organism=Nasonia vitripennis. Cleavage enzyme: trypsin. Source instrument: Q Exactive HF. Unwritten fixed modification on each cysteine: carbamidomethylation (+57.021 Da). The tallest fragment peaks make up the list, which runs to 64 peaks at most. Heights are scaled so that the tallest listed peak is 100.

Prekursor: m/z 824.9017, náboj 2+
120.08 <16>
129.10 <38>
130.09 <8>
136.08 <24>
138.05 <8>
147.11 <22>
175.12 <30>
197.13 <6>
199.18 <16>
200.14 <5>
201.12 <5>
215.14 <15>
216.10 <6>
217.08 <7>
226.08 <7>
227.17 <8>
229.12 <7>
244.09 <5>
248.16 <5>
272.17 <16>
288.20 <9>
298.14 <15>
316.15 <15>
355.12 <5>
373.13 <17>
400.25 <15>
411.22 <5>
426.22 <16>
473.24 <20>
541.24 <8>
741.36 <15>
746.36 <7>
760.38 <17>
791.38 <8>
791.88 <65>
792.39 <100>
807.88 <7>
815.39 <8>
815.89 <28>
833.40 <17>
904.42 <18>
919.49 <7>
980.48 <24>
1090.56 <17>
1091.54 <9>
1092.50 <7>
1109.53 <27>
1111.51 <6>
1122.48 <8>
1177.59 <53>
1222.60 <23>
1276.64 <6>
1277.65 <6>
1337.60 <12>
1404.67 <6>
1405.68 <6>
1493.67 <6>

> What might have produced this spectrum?
QDEVSGNFNQELLR, near certain

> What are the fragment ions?
120.08	F immonium
175.12	y1
216.10	a2
226.08	b2-18
244.09	b2
288.20	y2
298.14	internal EVS-18
316.15	internal EVS
355.12	b3-18
373.13	b3
815.89	parent-18^2
919.49	y7
1090.56	y9
1177.59	y10
1276.64	y11
1277.65	y11 13C
1405.68	y12

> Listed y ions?
y1, y2, y7, y9, y10, y11 and y12.

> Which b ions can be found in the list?
b2 and b3.

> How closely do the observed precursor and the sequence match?
Against the calculated m/z of 824.8999, the error is +2.2 ppm.

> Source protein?
Cytochrome P450 (A0A7M7HBD9), residues 276 to 289 (shared; other genes: 1).